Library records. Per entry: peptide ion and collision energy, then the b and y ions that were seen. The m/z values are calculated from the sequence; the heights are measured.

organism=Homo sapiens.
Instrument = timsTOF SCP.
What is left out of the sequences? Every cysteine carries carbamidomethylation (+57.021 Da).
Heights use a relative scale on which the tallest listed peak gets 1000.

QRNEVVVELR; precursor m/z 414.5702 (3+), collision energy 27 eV
288.203(219) [y2]
314.164(500) [b5^2]
399.210(360) [b3]
417.246(281) [y3]
516.314(205) [y4]
528.253(414) [b4]
615.382(1000) [y5]
627.321(366) [b5]
714.451(274) [y6]
726.389(343) [b6]

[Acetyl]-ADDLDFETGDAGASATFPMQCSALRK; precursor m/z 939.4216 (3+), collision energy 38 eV
344.109(824) [b3]
431.732(126) [y7^2]
457.193(1000) [b4]
545.778(520) [y9^2]
572.220(876) [b5]
574.367(157) [y5]
619.313(328) [y10^2]
669.836(262) [y11^2]
705.355(250) [y12^2]
719.288(389) [b6]
734.398(54) [y6]
748.871(279) [y13^2]
784.390(201) [y14^2]
812.900(218) [y15^2]
848.331(480) [b7]
848.419(28) [y16^2]
862.456(98) [y7]
905.932(204) [y17^2]
934.443(438) [y18^2]
949.379(206) [b8]
984.967(239) [y19^2]
993.497(44) [y8]
1006.400(190) [b9]
1049.488(428) [y20^2]
1090.550(349) [y9]
1123.022(206) [y21^2]
1180.536(407) [y22^2]
1237.078(73) [y23^2]
1237.618(246) [y10]
1320.523(115) [b13]
1352.105(129) [y25^2]

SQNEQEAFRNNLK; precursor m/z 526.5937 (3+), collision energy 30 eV
431.748(770) [y7^2]
560.299(561) [y9^2]
624.820(871) [y10^2]
681.842(1000) [y11^2]
791.452(194) [y6]
862.489(770) [y7]
991.532(295) [y8]

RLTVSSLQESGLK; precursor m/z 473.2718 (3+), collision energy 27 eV
260.197(316) [y2]
270.192(174) [b2]
317.218(333) [y3]
371.240(471) [b3]
387.721(349) [y7^2]
404.250(700) [y4]
470.309(1000) [b4]
474.753(297) [y9^2]
533.293(976) [y5]
557.341(588) [b5]
644.373(858) [b6]
661.352(967) [y6]
757.457(213) [b7]
774.436(327) [y7]
861.468(346) [y8]
885.515(161) [b8]
948.500(136) [y9]

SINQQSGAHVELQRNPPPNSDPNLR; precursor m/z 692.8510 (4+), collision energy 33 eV
288.203(547) [y2]
315.166(459) [b3]
351.182(648) [y6^2]
443.225(648) [b4]
499.299(1000) [y4]
511.754(635) [b10^2]
553.783(878) [y10^2]
571.283(750) [b5]
614.326(709) [y5]
688.855(696) [y12^2]
696.847(764) [b13^2]
701.358(318) [y6]
752.884(709) [y13^2]
809.426(689) [y14^2]
815.401(683) [y7]
873.948(939) [y15^2]
912.453(574) [y8]
923.482(628) [y16^2]
992.011(595) [y17^2]
1009.506(155) [y9]
1034.520(412) [b19^2]
1099.557(541) [y20^2]
1163.586(574) [y21^2]

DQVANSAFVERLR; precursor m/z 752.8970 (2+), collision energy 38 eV
244.093(650) [b2]
288.203(320) [y2]
414.198(767) [b4]
444.304(641) [y3]
615.273(1000) [b6]
819.484(485) [y6]
890.521(738) [y7]
977.553(476) [y8]
1162.633(369) [y10]

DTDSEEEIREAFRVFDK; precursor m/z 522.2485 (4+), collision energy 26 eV
262.140(566) [y2]
332.109(439) [b3]
664.378(337) [y5]
705.380(337) [y11^2]
769.902(1000) [y12^2]
806.269(419) [b7]
834.423(615) [y13^2]
877.939(454) [y14^2]

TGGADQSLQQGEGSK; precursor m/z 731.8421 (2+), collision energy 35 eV
216.098(463) [b3]
234.145(537) [y2]
287.135(295) [b4]
291.166(324) [y3]
402.162(623) [b5]
420.209(246) [y4]
477.230(389) [y5]
530.221(598) [b6]
605.289(295) [y6]
617.253(475) [b7]
730.337(328) [b8]
733.348(1000) [y7]
846.432(356) [y8]
858.395(344) [b9]
933.464(451) [y9]
986.454(353) [b10]
1061.522(279) [y10]
1172.518(45) [b12]
1176.549(250) [y11]

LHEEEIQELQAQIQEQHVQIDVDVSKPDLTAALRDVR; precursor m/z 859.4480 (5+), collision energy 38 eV
251.150(722) [b2]
274.187(913) [y2]
376.185(155) [b6^2]
380.193(521) [b3]
389.214(479) [y3]
440.214(577) [b7^2]
504.735(1000) [b8^2]
507.806(546) [y9^2]
509.235(649) [b4]
561.277(624) [b9^2]
613.846(423) [y11^2]
625.307(552) [b10^2]
638.278(464) [b5]
660.825(412) [b11^2]
677.894(706) [y12^2]
721.410(521) [y13^2]
724.854(299) [b12^2]
751.362(598) [b6]
770.944(665) [y14^2]
781.396(587) [b13^2]
828.457(562) [y15^2]
845.426(237) [b14^2]
879.421(608) [b7]
992.047(454) [y18^2]
1008.463(361) [b8]
1092.040(443) [b18^2]
1105.611(696) [y20^2]
1121.547(304) [b9]
1156.069(345) [b19^2]
1174.140(361) [y21^2]
1320.643(258) [b11]

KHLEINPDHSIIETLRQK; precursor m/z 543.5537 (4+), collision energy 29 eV
254.648(293) [b4^2]
266.161(201) [b2]
275.171(230) [y2]
323.206(86) [y5^2]
368.211(477) [b6^2]
379.245(335) [b3]
387.727(314) [y6^2]
416.737(190) [b7^2]
431.272(500) [y3]
444.269(567) [y7^2]
474.251(201) [b8^2]
500.811(218) [y8^2]
508.288(420) [b4]
542.780(293) [b9^2]
544.327(831) [y9^2]
544.357(831) [y4]
586.296(385) [b10^2]
612.857(274) [y10^2]
621.372(368) [b5]
642.838(274) [b11^2]
645.404(791) [y5]
670.370(418) [y11^2]
699.380(174) [b12^2]
718.896(870) [y12^2]
735.415(563) [b6]
763.902(347) [b13^2]
774.447(1000) [y6]
775.918(222) [y13^2]
814.426(184) [b14^2]
832.460(195) [y14^2]
832.468(184) [b7]
887.531(343) [y7]
896.981(433) [y15^2]
947.495(266) [b8]
953.523(213) [y16^2]
1000.615(268) [y8]
1087.647(264) [y9]
1224.706(113) [y10]
1339.733(92) [y11]
1436.786(21) [y12]

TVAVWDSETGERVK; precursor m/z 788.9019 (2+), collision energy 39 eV
272.160(1000) [b3]
371.229(660) [b4]
402.282(750) [y3]
531.325(350) [y4]
557.308(330) [b5]
588.346(660) [y5]
672.335(800) [b6]
689.394(940) [y6]
818.437(520) [y7]
905.469(710) [y8]
1020.496(530) [y9]
1206.575(470) [y10]

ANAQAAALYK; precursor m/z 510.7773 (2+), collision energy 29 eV
257.124(581) [b3]
310.176(839) [y2]
423.260(785) [y3]
565.334(570) [y5]
636.372(1000) [y6]
764.430(97) [y7]
835.467(559) [y8]

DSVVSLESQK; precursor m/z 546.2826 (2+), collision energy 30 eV
203.066(163) [b2]
302.135(386) [b3]
362.203(298) [y3]
401.203(157) [b4]
488.235(172) [b5]
491.246(163) [y4]
604.330(260) [y5]
691.362(1000) [y6]
790.430(442) [y7]
889.499(54) [y8]